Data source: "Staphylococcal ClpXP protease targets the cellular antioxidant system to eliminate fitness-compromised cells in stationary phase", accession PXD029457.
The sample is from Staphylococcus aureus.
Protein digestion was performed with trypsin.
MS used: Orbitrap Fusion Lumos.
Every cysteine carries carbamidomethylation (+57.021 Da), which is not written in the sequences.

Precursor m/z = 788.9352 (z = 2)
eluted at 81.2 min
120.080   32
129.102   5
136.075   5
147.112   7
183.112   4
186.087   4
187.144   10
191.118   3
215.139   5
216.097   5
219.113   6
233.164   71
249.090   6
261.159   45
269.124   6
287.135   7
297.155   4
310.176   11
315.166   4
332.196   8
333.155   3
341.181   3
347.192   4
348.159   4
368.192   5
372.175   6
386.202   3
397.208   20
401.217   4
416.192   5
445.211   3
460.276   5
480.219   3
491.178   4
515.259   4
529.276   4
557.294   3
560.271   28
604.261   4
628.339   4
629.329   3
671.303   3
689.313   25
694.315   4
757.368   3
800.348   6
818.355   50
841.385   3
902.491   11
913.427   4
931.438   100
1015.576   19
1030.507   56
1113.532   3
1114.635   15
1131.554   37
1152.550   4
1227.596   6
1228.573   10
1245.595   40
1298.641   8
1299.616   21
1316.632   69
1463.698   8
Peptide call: TITM[Oxidation]VLNNTLLAEK
Probability correct: 0.80
Measured neutral mass: 1575.856 Da
Matched peaks: y1 at 147.112, y3 at 347.192, y4 at 460.276, y8 at 902.491, y9 at 1015.576, y10 at 1114.635, b2 at 215.139, y1-H2O at 129.102, b4-H2O at 445.211, a2 at 187.144